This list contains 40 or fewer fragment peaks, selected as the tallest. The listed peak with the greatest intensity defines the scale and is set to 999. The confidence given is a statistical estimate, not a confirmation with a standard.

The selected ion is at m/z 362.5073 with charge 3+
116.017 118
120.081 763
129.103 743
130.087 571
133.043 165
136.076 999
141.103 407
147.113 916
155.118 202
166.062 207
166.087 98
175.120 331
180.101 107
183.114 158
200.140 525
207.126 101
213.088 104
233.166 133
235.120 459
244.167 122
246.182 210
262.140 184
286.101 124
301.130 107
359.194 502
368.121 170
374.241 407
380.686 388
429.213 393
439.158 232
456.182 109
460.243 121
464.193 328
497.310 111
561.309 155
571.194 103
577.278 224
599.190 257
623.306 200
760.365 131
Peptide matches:
1. N(+0.98)DHAC(+57.02)LGAVK - highly likely, 95%
Modified residues: deamidation on N1 and carbamidomethylation on C5; Theoretical neutral mass: 1084.4971 Da; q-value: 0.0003
Interpreted peaks:
y1-18 129.103
y1-17 130.087
Imm-C(cam) 133.043
y1 147.113
y5^2+ 244.167
y2 246.182
b3 368.121
y4 374.241
b4 439.158
a5 571.194
b5 599.190

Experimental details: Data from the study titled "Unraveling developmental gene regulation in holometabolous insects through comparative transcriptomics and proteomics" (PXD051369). The origin of the sample is Bombyx mori. Conditions of this sample: material: whole animal; time: pupa, day 3 post-pupation; stage: pupa. The peptides come from proteins digested with trypsin. Tandem mass spectra were obtained on Orbitrap Exploris 480 by means of HCD fragmentation.